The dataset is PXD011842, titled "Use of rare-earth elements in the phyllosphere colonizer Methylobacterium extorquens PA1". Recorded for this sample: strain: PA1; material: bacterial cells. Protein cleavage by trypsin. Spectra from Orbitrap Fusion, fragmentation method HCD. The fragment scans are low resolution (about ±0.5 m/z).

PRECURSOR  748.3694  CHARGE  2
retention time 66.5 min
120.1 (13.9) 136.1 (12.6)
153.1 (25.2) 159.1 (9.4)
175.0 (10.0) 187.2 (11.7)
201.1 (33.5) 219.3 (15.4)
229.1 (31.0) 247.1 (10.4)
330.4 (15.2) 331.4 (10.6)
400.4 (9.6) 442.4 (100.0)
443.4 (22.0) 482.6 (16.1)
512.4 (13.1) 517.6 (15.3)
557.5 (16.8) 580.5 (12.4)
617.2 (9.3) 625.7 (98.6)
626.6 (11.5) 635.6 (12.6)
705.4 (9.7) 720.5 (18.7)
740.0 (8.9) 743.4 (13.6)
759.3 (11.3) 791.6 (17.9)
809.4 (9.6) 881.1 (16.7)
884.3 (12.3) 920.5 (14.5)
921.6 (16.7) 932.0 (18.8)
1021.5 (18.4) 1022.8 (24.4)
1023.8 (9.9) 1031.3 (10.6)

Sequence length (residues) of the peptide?
The peptide has 13 residues.

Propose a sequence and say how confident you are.
FVPMTEAYDPGLR, confident

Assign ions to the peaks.
136.1 Imm-Y | 219.3 a2+ | 229.1 b2-H2O+ | 247.1 b2+ | 442.4 y4+ | 443.4 y4+ isotope | 557.5 y5+ | 625.7 y11++ | 705.4 b6+ | 720.5 y6+ | 791.6 y7+ | 920.5 y8+ | 1021.5 y9+

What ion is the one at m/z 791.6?
m/z 791.6 is labelled y7+, which refers to the last 7 residues (AYDPGLR), charge 1+.

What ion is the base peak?
At m/z 442.4 the ion is y4+, which denotes the last 4 residues (PGLR), charge 1+.

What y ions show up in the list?
y4, y5, y6, y7, y8, y9 and y11.

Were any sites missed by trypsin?
No, none.